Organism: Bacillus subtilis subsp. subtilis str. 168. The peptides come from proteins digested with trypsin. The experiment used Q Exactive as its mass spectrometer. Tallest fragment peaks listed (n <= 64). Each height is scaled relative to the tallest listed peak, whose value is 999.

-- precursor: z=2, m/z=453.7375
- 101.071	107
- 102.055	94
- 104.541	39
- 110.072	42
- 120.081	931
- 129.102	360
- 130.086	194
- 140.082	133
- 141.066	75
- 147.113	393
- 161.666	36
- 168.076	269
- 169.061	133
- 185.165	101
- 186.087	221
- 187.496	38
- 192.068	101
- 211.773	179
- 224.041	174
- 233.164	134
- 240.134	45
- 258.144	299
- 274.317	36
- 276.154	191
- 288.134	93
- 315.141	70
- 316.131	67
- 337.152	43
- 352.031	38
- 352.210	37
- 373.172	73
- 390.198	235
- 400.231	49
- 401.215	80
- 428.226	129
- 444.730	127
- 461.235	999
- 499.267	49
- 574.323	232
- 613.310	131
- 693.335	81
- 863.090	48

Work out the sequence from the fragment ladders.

The 2+ precursor at m/z 453.7375 corresponds to a neutral mass of 905.460 Da.

The y ions, taken from the C-terminus, build up from water plus a proton (19.018):
y1 147.113: +128.095 = K
y2 276.154: +129.041 = E
y3 390.198: +114.044 = N
y4 461.235: +71.037 = A
y5 574.323: +113.088 = L/I
From the final y ion to the whole peptide (MH+): 332.14 = residues left unassigned

That gives <332.14>LANEK; these steps do not settle the rest. Leu and Ile weigh the same, so both are written L.

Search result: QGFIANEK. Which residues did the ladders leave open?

332.14 Da is QGF, whose residues add up to 332.148.
Calculated mass 905.461 Da; observed 905.460 Da.

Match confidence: firm, 99%
Fragment assignments: 147.113 -> y1, 276.154 -> y2, 390.198 -> y3, 461.235 -> y4, 574.323 -> y5, 186.087 -> b2, 129.102 -> y1-H2O, 130.086 -> y1-NH3, 258.144 -> y2-H2O, 373.172 -> y3-NH3, 168.076 -> b2-H2O, 169.061 -> b2-NH3, 316.131 -> b3-NH3, 428.226 -> b4-H2O, 499.267 -> b5-H2O, 613.310 -> b6-H2O, 101.071 -> a1, 444.730 -> p-H2O^2, 102.055 -> imm. E, 120.081 -> imm. F